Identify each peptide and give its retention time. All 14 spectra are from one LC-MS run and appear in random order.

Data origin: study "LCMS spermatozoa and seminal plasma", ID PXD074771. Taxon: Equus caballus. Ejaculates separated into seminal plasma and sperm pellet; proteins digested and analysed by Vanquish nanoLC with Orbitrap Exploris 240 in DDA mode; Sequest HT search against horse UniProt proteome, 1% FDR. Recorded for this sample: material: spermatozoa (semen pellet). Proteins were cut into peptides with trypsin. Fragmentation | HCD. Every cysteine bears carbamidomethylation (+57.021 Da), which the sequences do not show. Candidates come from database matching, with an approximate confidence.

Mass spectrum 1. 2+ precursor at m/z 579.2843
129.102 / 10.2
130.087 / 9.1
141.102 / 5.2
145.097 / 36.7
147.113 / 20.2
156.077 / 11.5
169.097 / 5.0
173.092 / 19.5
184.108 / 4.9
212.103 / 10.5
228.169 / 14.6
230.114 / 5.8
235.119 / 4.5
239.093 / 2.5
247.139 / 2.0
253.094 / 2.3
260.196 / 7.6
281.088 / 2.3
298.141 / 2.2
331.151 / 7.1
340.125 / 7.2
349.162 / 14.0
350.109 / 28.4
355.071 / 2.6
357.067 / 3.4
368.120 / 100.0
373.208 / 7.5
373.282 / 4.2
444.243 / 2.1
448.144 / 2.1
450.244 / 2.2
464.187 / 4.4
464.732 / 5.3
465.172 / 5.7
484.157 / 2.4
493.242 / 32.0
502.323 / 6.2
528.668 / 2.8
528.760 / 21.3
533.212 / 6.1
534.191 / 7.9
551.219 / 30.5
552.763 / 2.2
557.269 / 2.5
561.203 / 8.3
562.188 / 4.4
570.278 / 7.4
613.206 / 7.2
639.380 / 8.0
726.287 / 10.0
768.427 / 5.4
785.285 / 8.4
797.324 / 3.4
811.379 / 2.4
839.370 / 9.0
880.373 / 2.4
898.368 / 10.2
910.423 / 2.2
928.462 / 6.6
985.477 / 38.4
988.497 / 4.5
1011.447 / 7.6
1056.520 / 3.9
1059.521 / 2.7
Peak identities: 129.102 = y1-H2O, 130.087 = y1-NH3, 145.097 = a2, 147.113 = y1, 173.092 = b2, 212.103 = b3-H2O, 230.114 = b3, 260.196 = y2, 373.282 = y3, 464.732 = y7 2+, 484.157 = int. GCEH, 493.242 = y8 2+, 502.323 = y4, 528.760 = y9 2+, 570.278 = precursor-H2O 2+, 639.380 = y5, 768.427 = y6, 785.285 = b7, 898.368 = b8, 928.462 = y7, 985.477 = y8, 1011.447 = b9, 1056.520 = y9
Likeliest peptide: TAGCEHELLK, 0.99
Eluted at 15.5 min

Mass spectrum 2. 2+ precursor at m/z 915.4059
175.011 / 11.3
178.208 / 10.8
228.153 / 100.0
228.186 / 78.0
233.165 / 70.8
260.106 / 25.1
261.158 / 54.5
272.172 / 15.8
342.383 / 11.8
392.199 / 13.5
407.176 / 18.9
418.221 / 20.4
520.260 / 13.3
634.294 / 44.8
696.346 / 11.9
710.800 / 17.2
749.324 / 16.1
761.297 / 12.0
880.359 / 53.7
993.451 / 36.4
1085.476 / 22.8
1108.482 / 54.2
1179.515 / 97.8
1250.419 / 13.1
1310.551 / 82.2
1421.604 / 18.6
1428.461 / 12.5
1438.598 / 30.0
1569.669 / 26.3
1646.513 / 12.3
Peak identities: 233.165 = a2, 260.106 = int. MQ, 261.158 = b2, 392.199 = b3, 407.176 = int. FMQ, 418.221 = y3, 520.260 = b4, 634.294 = y5, 710.800 = y12-H2O 2+, 749.324 = y6, 880.359 = y7, 993.451 = y8, 1108.482 = y9, 1179.515 = y10, 1310.551 = y11, 1421.604 = y12-NH3, 1438.598 = y12, 1569.669 = y13
Likeliest peptide: LFMQMADLMDSEGWR, 0.99
Eluted at 47.4 min

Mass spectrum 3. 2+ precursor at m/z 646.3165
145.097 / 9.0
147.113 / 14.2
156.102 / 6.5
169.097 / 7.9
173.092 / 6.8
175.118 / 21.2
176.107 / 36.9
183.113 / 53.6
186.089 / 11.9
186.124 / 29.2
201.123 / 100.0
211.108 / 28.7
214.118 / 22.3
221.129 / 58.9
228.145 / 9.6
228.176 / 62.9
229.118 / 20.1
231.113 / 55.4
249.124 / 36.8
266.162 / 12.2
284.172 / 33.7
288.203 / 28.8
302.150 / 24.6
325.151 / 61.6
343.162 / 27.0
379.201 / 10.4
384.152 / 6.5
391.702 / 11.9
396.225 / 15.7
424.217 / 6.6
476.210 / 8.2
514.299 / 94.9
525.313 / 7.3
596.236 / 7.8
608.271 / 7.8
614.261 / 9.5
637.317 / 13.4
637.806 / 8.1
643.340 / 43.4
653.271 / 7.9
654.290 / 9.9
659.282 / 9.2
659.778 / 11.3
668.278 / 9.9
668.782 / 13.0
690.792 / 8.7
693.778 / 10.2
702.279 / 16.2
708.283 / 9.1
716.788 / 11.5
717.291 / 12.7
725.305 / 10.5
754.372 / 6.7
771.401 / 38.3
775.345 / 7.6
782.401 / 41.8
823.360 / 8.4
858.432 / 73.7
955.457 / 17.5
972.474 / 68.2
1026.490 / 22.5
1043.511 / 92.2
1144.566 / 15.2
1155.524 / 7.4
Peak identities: 145.097 = int. TA-CO, 173.092 = int. TA, 175.118 = y1, 186.089 = int. AN, 221.129 = a2, 231.113 = b2-H2O, 249.124 = b2, 288.203 = y2, 302.150 = b3-H2O, 514.299 = y4, 637.317 = precursor-H2O 2+, 637.806 = precursor-NH3 2+, 643.340 = y5, 754.372 = y6-NH3, 771.401 = y6, 858.432 = y7, 955.457 = y8-NH3, 972.474 = y8, 1026.490 = y9-NH3, 1043.511 = y9, 1144.566 = y10
Likeliest peptide: FTANSQEPEIR, 0.99
Eluted at 22.7 min

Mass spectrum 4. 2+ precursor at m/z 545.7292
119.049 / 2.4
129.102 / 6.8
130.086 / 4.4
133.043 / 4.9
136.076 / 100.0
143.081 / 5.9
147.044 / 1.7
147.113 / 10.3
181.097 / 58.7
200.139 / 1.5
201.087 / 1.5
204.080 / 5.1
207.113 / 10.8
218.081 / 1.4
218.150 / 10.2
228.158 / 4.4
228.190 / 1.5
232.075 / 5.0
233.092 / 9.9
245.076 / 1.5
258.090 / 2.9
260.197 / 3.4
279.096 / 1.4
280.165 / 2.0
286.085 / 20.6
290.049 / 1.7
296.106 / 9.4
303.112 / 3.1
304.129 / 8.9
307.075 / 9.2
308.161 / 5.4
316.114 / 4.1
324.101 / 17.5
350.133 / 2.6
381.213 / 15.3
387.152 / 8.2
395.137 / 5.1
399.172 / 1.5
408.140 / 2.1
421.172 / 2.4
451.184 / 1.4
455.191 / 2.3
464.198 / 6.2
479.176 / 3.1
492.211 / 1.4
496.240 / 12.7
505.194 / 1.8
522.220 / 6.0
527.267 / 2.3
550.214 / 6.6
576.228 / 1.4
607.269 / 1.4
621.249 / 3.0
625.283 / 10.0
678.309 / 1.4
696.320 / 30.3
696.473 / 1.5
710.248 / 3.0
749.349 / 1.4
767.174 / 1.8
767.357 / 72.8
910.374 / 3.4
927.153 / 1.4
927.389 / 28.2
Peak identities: 129.102 = y1-H2O, 130.086 = y1-NH3, 133.043 = C(cam) immonium, 136.076 = Y immonium, 143.081 = int. AA, 147.113 = y1, 200.139 = y2-H2O, 201.087 = int. AE, 204.080 = int. CA-CO, 218.150 = y2, 232.075 = int. CA, 245.076 = int. ED, 279.096 = int. DY, 296.106 = a2, 303.112 = int. CAA, 316.114 = int. AED, 324.101 = b2, 350.133 = int. DYA, 381.213 = y3, 387.152 = int. AAED, 395.137 = b3, 408.140 = int. EDY, 455.191 = y8-H2O 2+, 464.198 = y8 2+, 479.176 = int. AEDY, 496.240 = y4, 607.269 = y5-H2O, 625.283 = y5, 678.309 = y6-H2O, 696.320 = y6, 710.248 = b6, 749.349 = y7-H2O, 767.357 = y7, 927.389 = y8
Likeliest peptide: YCAAEDYAK, 0.99
Eluted at 19.1 min

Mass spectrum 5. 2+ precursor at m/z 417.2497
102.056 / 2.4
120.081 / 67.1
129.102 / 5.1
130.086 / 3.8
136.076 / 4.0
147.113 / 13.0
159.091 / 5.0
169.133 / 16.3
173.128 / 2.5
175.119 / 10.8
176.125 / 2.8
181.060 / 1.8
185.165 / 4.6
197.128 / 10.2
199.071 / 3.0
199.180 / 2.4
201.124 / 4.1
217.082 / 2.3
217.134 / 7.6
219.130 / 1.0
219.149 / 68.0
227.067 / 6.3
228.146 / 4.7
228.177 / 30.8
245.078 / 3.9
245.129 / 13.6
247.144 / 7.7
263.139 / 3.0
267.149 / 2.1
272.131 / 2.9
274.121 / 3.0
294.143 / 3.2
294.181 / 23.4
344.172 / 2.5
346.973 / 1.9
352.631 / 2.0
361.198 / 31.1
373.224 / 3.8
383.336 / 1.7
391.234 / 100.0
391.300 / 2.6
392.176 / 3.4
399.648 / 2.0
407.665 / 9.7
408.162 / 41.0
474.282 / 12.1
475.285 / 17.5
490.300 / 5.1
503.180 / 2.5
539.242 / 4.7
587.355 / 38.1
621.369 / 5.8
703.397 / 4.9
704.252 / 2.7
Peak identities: 120.081 = F immonium, 129.102 = y1-H2O, 130.086 = y1-NH3, 147.113 = y1, 169.133 = int. VP-CO, 197.128 = int. VP, 217.134 = int. PF-CO, 219.149 = a2, 245.129 = int. PF, 247.144 = b2, 294.181 = y2, 373.224 = y3-H2O, 391.234 = y3, 490.300 = y4, 587.355 = y5
Likeliest peptide: FVPVPFK, 0.98
Eluted at 32.6 min

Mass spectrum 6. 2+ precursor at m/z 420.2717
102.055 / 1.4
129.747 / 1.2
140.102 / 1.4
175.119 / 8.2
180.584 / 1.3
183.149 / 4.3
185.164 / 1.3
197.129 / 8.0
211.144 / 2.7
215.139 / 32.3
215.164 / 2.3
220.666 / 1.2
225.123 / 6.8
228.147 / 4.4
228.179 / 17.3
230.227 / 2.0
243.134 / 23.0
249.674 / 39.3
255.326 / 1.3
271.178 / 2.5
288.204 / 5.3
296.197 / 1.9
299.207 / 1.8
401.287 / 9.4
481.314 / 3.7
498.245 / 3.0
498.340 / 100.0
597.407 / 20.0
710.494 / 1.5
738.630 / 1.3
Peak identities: 102.055 = a1, 175.119 = y1, 183.149 = int. PL-CO, 197.129 = int. VP, 211.144 = int. PL, 215.139 = a2, 225.123 = b2-H2O, 243.134 = b2, 249.674 = y4 2+, 271.178 = y2-NH3, 288.204 = y2, 299.207 = y5 2+, 401.287 = y3, 481.314 = y4-NH3, 498.340 = y4, 597.407 = y5, 710.494 = y6
Likeliest peptide: ELVPLLR, 0.99
Eluted at 35.4 min

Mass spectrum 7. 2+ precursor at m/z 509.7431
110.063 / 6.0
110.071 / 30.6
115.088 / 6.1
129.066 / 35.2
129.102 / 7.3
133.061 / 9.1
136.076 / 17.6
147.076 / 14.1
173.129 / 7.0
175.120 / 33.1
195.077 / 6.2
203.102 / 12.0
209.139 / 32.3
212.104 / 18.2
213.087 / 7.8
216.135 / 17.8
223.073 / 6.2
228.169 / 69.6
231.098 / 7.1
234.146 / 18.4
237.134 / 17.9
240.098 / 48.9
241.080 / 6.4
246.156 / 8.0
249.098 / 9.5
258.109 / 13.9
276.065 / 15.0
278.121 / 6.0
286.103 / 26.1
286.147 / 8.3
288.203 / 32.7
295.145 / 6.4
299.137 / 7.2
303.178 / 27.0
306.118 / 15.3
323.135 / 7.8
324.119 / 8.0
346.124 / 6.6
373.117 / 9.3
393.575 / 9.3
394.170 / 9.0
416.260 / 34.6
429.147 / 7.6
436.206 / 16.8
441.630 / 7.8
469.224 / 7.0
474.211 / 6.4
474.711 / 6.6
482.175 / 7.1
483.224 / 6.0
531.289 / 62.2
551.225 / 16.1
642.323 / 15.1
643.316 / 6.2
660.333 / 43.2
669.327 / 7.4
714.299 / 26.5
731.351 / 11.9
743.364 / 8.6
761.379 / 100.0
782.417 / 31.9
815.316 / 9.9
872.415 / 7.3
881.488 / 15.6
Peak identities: 175.120 = y1, 240.098 = b2-H2O, 241.080 = b2-NH3, 258.109 = b2, 303.178 = y2, 346.124 = int. TED, 416.260 = y3, 531.289 = y4, 642.323 = y5-H2O, 660.333 = y5, 743.364 = y6-H2O, 761.379 = y6, 872.415 = y7-NH3
Likeliest peptide: EQTEDLQR, 0.99
Eluted at 12.7 min

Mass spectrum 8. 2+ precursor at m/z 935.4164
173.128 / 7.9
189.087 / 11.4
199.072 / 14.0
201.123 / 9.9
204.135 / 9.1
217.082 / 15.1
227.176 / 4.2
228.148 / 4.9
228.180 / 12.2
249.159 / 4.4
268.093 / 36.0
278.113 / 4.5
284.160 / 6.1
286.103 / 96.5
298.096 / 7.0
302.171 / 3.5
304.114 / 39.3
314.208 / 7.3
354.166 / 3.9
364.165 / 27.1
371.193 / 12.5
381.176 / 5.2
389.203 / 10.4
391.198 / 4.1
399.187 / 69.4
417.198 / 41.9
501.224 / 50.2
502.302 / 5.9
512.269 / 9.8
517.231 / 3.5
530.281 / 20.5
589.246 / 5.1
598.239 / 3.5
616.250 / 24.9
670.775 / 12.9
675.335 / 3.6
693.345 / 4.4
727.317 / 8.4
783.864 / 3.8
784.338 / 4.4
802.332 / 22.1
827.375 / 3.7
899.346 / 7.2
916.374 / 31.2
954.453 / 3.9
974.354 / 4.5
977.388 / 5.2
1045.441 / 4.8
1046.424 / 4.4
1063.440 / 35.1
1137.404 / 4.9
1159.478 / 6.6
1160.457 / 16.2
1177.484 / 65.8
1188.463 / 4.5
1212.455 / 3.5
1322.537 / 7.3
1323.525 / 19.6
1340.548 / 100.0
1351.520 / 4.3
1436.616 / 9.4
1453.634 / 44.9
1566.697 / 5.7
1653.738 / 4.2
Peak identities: 173.128 = int. SL-CO, 189.087 = a2, 199.072 = b2-H2O, 201.123 = int. SL, 204.135 = y2, 217.082 = b2, 227.176 = int. LL, 278.113 = int. YN, 284.160 = int. TSL-H2O, 286.103 = b3-H2O, 298.096 = int. HC, 302.171 = int. TSL, 304.114 = b3, 314.208 = int. SLL, 364.165 = y3, 389.203 = a4, 391.198 = int. LYN, 399.187 = b4-H2O, 417.198 = b4, 501.224 = y4, 512.269 = b5-H2O, 530.281 = b5, 589.246 = y9 2+, 598.239 = y5-H2O, 616.250 = y5, 670.775 = y10 2+, 675.335 = b6-H2O, 693.345 = b6, 727.317 = y11 2+, 783.864 = y12 2+, 802.332 = y6, 827.375 = y13 2+, 899.346 = y7-NH3, 916.374 = y7, 954.453 = b8, 1046.424 = y8-NH3, 1063.440 = y8, 1159.478 = y9-H2O, 1160.457 = y9-NH3, 1177.484 = y9, 1322.537 = y10-H2O, 1323.525 = y10-NH3, 1340.548 = y10, 1436.616 = y11-NH3, 1453.634 = y11, 1653.738 = y13
Likeliest peptide: DTSLLYNFNWDHCGK, 0.99
Eluted at 39.5 min

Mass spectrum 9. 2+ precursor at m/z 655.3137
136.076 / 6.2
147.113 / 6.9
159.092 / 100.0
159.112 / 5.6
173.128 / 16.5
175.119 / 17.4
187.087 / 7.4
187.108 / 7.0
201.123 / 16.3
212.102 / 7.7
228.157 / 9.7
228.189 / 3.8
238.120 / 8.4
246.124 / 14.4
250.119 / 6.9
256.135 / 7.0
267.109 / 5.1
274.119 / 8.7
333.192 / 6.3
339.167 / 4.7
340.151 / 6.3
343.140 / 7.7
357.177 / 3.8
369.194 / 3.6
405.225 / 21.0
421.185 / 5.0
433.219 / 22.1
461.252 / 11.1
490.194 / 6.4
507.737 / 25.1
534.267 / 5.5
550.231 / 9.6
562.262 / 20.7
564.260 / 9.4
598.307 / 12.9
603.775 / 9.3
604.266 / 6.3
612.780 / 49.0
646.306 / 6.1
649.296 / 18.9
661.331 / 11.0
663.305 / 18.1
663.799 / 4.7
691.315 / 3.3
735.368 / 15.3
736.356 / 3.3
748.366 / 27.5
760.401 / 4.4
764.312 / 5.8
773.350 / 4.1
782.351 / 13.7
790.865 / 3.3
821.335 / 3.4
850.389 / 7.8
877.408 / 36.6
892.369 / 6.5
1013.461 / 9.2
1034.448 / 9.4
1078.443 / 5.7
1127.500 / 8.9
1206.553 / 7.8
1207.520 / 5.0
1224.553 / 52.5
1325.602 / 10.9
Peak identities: 175.119 = y1, 405.225 = a4, 421.185 = y3, 433.219 = b4, 507.737 = y8 2+, 534.267 = a5, 550.231 = y4, 562.262 = b5, 646.306 = precursor-H2O 2+, 649.296 = y5, 661.331 = b6, 748.366 = y6, 760.401 = b7, 877.408 = y7
Likeliest peptide: (pyro)-QALHEVVEMDR, 0.99
Eluted at 32.4 min

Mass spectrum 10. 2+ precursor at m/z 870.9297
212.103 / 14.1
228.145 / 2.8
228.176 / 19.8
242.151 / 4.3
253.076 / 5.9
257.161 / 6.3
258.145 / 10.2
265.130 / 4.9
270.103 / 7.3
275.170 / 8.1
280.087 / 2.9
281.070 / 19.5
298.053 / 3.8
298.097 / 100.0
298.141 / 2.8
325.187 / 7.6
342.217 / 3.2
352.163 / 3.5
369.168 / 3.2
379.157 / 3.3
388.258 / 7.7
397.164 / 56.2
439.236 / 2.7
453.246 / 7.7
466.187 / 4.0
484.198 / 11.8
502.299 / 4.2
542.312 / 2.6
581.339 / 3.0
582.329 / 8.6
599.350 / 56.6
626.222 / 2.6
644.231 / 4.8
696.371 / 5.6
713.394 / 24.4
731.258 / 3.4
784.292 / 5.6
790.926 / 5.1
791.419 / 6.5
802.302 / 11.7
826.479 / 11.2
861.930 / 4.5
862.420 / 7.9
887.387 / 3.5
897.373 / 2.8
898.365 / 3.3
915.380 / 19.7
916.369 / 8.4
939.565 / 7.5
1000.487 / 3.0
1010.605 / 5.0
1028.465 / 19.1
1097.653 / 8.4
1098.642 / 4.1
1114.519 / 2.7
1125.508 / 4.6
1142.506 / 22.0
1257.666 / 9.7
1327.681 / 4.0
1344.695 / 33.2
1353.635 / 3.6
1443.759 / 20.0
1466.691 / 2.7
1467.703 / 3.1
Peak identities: 212.103 = int. NP, 242.151 = int. LQ, 257.161 = y2-H2O, 258.145 = y2-NH3, 270.103 = a2, 275.170 = y2, 280.087 = b2-H2O, 298.097 = b2, 325.187 = int. LNP, 369.168 = a3, 379.157 = b3-H2O, 388.258 = y3, 397.164 = b3, 453.246 = int. PNLQ, 466.187 = b4-H2O, 484.198 = b4, 502.299 = y4, 582.329 = y5-NH3, 599.350 = y5, 626.222 = b5-H2O, 644.231 = b5, 696.371 = y6-NH3, 713.394 = y6, 731.258 = b6, 784.292 = b7-H2O, 790.926 = y14 2+, 802.302 = b7, 826.479 = y7, 861.930 = precursor-H2O 2+, 862.420 = precursor-NH3 2+, 887.387 = a8, 897.373 = b8-H2O, 915.380 = b8, 939.565 = y8, 1010.605 = y9, 1028.465 = b9, 1114.519 = a10, 1142.506 = b10, 1257.666 = y11, 1327.681 = y12-NH3, 1344.695 = y12, 1443.759 = y13, 1466.691 = b13, 1467.703 = b13 iso1
Likeliest peptide: CHVSCSALLNPNLQK, 0.99
Eluted at 27.2 min

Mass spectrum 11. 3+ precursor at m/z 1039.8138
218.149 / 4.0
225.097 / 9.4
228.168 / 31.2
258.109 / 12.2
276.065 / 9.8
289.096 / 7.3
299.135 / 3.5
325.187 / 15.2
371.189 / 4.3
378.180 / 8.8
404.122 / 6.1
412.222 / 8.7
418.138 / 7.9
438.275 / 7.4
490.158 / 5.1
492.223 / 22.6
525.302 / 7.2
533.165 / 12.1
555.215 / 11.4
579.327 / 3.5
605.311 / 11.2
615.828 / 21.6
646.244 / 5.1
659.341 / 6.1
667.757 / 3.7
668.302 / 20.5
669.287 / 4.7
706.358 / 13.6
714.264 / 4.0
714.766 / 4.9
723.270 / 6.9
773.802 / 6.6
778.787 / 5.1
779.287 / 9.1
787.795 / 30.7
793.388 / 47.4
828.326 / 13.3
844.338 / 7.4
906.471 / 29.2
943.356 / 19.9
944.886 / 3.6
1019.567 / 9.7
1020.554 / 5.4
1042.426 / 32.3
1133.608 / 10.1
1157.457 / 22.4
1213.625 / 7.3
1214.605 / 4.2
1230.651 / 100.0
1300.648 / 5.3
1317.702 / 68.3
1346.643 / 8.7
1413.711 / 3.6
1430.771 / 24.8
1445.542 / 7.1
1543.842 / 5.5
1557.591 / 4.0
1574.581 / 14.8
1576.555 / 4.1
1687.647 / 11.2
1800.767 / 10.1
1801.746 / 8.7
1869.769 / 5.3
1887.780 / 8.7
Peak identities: 218.149 = y2, 225.097 = b2, 258.109 = int. QE, 276.065 = int. CD, 289.096 = int. CQ, 299.135 = int. SPN, 325.187 = int. PNL, 371.189 = int. QEL, 378.180 = y3, 404.122 = int. DCQ, 412.222 = int. LSPN, 418.138 = int. CQE, 490.158 = int. CDVD, 492.223 = y4, 525.302 = int. PNLLS, 533.165 = int. DCQE, 555.215 = b5, 605.311 = y5, 615.828 = y11 2+, 659.341 = y12 2+, 668.302 = b6, 706.358 = y6, 714.264 = b12-H2O 2+, 714.766 = b12-NH3 2+, 723.270 = b12 2+, 778.787 = b13-H2O 2+, 779.287 = b13-NH3 2+, 787.795 = b13 2+, 793.388 = y7, 828.326 = b7, 844.338 = b14 2+, 906.471 = y8, 943.356 = b8, 1019.567 = y9, 1042.426 = b9, 1133.608 = y10, 1157.457 = b10, 1213.625 = y11-NH3, 1230.651 = y11, 1300.648 = y12-NH3, 1317.702 = y12, 1430.771 = y13, 1445.542 = b12, 1543.842 = y14, 1574.581 = b13, 1687.647 = b14, 1800.767 = b15, 1869.769 = b16-H2O, 1887.780 = b16
Likeliest peptide: SHSENLCDVDCQELLSPNLLSTINCAK, 0.99
Eluted at 41.6 min

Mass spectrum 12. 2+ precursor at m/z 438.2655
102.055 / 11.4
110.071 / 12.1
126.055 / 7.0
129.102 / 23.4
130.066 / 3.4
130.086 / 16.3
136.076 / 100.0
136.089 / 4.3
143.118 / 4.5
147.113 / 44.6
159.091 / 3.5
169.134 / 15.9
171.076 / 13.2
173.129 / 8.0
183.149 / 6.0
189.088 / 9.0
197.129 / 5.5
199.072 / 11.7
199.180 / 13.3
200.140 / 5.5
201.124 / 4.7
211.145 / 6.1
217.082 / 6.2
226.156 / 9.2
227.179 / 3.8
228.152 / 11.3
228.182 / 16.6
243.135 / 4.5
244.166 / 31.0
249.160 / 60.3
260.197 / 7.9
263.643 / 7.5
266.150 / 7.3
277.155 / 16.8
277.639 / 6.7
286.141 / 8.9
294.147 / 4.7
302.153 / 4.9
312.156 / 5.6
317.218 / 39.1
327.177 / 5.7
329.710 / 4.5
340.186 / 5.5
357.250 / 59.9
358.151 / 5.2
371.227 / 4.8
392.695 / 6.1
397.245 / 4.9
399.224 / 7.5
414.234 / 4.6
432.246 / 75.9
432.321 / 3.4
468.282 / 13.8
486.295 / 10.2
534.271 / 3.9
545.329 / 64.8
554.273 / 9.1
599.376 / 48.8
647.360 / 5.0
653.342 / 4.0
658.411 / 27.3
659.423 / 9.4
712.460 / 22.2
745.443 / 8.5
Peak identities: 102.055 = E immonium, 129.102 = y1-H2O, 130.086 = y1-NH3, 136.076 = Y immonium, 147.113 = y1, 183.149 = int. PI-CO, 211.145 = int. PI, 243.135 = int. IE, 249.160 = a2, 260.197 = y2, 277.155 = b2, 340.186 = int. IEP, 357.250 = y3, 468.282 = y4-H2O, 486.295 = y4, 599.376 = y5, 712.460 = y6
Likeliest peptide: YLIEPIK, 0.99
Another precursor seems to contribute: ESILDGLK (2+, m/z 437.75): 217.082 = b2, 317.218 = y3, 432.246 = y4, 545.329 = y5, 658.411 = y6, 745.443 = y7
Eluted at 30.7 min

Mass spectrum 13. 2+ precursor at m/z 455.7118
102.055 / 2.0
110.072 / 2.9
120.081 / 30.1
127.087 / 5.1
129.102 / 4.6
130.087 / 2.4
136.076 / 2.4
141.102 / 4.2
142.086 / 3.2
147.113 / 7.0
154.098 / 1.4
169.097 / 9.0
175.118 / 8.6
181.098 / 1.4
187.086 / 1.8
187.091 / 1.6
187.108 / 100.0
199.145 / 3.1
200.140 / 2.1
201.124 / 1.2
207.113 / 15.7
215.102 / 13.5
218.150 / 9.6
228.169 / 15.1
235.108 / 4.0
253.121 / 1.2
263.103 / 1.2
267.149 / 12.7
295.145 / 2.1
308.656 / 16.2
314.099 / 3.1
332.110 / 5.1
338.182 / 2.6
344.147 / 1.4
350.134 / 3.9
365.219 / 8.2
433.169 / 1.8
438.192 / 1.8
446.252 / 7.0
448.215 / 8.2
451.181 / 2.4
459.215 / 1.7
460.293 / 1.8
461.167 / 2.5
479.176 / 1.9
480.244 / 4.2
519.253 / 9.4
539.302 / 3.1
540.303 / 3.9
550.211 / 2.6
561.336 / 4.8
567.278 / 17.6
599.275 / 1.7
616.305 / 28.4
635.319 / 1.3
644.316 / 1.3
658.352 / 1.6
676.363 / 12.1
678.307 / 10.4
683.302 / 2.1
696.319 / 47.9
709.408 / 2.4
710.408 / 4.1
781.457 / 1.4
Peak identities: 102.055 = E immonium, 120.081 = F immonium, 129.102 = y1-H2O, 130.087 = y1-NH3, 147.113 = y1, 187.108 = a2, 200.140 = y2-H2O, 201.124 = y2-NH3, 215.102 = b2, 218.150 = y2, 235.108 = int. DF-CO, 263.103 = int. DF, 314.099 = int. ESD-H2O, 332.110 = int. ESD, 344.147 = b3, 350.134 = int. SDF, 365.219 = y3, 479.176 = int. ESDF, 480.244 = y4, 567.278 = y5, 678.307 = y6-H2O, 696.319 = y6
Likeliest peptide: DVESDFAK, 0.99
Eluted at 23.9 min

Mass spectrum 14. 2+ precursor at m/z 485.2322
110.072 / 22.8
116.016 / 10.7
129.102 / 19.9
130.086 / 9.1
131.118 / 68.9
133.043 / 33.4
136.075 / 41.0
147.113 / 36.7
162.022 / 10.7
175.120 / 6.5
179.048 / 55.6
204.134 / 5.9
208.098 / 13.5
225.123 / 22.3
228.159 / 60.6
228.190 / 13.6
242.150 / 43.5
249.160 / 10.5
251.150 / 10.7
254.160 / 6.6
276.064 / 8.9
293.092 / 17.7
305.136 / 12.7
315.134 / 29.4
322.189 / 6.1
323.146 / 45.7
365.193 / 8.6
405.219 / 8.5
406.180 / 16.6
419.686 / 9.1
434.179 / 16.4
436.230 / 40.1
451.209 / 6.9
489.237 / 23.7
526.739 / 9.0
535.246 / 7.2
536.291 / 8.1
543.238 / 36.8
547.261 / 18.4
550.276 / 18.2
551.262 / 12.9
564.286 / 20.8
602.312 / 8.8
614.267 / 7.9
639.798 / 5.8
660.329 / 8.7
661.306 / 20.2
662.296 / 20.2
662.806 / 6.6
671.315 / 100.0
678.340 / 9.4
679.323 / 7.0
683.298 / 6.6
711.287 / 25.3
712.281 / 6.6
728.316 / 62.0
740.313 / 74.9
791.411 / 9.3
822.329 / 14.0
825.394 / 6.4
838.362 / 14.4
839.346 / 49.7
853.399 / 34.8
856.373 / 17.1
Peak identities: 110.072 = H immonium, 133.043 = C(cam) immonium, 179.048 = y1, 225.123 = b2-NH3, 242.150 = b2, 276.064 = y2-NH3, 293.092 = y2, 322.189 = int. AHL, 323.146 = int. NAH, 365.193 = int. HLN, 406.180 = y3, 436.230 = int. NAHL, 536.291 = a5, 543.238 = y4, 547.261 = b5-NH3, 564.286 = b5, 614.267 = y5, 711.287 = y6-NH3, 728.316 = y6, 791.411 = b7, 839.346 = y7-NH3, 856.373 = y7
Likeliest peptide: LQNAHLNC, 0.99
Eluted at 15.5 min